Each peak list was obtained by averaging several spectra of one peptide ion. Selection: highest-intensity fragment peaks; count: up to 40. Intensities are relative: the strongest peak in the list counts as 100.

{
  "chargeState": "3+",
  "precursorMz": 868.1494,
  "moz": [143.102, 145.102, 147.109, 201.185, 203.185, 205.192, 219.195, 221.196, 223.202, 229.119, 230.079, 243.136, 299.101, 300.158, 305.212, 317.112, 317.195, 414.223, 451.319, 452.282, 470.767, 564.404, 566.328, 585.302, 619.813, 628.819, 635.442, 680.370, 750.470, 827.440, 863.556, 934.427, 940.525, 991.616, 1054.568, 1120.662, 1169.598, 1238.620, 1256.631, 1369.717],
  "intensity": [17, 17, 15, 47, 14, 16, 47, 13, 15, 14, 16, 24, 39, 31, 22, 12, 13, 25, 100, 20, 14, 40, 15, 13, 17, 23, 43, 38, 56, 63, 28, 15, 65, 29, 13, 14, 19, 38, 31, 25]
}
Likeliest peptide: [iTRAQ8plex]-FNNFINDSLLEGAIDALK[iTRAQ8plex] [0.99]
Modifications: an iTRAQ 8-plex tag on the N-terminus and an iTRAQ 8-plex tag on K18 | Molecular formula: C104[13C]14H188N28[15N]2O35 | Backbone bonds with an ion: 16 of 17 | Source protein: 6,7-dimethyl-8-ribityllumazine synthase (ribE, P61714) | Species: Escherichia coli | Residues the ladder does not order: G12-A13
Fragment assignments:
m/z 451.319: y1
m/z 564.404: y2
m/z 635.442: y3
m/z 750.470: y4
m/z 863.556: y5
m/z 991.616: y7
m/z 1120.662: y8
m/z 452.282: b1
m/z 566.328: b2
m/z 680.370: b3
m/z 827.440: b4
m/z 940.525: b5
m/z 1054.568: b6
m/z 1169.598: b7
m/z 1256.631: b8
m/z 1369.717: b9
m/z 1238.620: b8-H2O
m/z 229.119: internal-ID
m/z 230.079: internal-ND
m/z 243.136: internal-LE
m/z 299.101: internal-NDS-H2O
m/z 300.158: internal-LEG
m/z 317.112: internal-NDS
m/z 305.212: intact tag

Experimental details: The analysed material came from Escherichia coli. Fragmented by HCD.